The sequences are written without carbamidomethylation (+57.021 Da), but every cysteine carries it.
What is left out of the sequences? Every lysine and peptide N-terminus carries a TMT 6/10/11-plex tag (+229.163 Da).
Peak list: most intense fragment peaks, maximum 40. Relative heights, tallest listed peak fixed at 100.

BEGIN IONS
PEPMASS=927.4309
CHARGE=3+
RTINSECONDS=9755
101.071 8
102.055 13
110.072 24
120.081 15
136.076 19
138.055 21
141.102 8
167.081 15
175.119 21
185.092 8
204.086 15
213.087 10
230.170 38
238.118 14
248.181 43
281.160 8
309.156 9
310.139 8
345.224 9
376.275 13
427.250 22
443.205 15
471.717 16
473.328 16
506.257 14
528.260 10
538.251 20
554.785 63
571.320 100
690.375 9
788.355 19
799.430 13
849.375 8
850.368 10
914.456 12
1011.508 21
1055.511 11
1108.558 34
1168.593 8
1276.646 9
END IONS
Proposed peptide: S(+79.97)QPPS(+79.97)PGLIAS(+79.97)PAPPDLDPEAVR 0.95
Modifications: phosphorylation on S1, phosphorylation on S5 and phosphorylation on S11 | Elemental formula: C110[13C]4H186N28[15N]O45P3 | Calculated mass: 2779.2475 Da | Share of listed intensity explained: 61% | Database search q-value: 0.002 | Source protein: Rootletin (Crocc, Q8CJ40) | Location: 1479-1501 | Organism: Mus musculus | Observed mass: 2779.271 Da
Peak identities:
- Imm-Q, 101.071
- Imm-E, 102.055
- y1, 175.119
- internal-PD-28, 185.092
- internal-PD, 213.087
- intact tag, 230.170
- internal-PPD, 310.139
- y3, 345.224
- b2-98, 427.250
- y9^2+, 506.257
- internal-PPDLD, 538.251
- y10^2+, 554.785
- y5, 571.320
- b5-98, 788.355
- y7, 799.430
- y8, 914.456
- y9, 1011.508
- b8-98, 1055.511
- y10, 1108.558
- b9-98, 1168.593
- y12, 1276.646

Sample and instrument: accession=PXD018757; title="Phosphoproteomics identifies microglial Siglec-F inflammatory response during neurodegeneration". Organism of origin: Mus musculus. Experimental condition: method: TMT labelled, phosphopeptide enrichment, LC-MS/MS. Cleavage enzyme: trypsin. Fragmentation by HCD.